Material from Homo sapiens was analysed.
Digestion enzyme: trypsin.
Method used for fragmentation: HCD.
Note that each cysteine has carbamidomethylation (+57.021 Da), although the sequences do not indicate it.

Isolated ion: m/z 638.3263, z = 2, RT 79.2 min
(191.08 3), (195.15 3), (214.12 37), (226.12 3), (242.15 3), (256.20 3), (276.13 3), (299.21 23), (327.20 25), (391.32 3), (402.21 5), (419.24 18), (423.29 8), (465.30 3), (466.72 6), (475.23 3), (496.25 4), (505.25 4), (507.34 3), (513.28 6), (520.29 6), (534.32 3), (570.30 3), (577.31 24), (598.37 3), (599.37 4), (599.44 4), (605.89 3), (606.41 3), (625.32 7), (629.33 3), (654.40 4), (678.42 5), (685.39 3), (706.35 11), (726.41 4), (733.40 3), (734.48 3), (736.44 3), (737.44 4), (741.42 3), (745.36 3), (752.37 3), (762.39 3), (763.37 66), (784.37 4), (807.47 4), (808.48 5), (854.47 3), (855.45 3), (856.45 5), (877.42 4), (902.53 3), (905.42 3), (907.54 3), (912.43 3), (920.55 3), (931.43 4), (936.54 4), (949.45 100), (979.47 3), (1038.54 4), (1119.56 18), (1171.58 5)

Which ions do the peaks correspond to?
949.45,y8
763.37,y7
214.12,b2
327.20,b3
577.31,y5
299.21,a3
419.24,y3
1119.56,y10
706.35,y6
513.28,b4
466.72,y8-NH3++
520.29,y4
402.21,y3-NH3
745.36,y7-H2O
475.23,y8++
570.30,b5
629.33,p-H2O++

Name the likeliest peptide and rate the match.
[Carbamyl]-LGIWGEGTPFR
ID confidence: firm, 99%

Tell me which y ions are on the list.
y3, y4, y5, y6, y7, y8 and y10.

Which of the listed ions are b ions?
b2, b3, b4 and b5.

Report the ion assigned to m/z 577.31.
m/z 577.31 is identified as y5, representing the last 5 residues (GTPFR), charge 1+.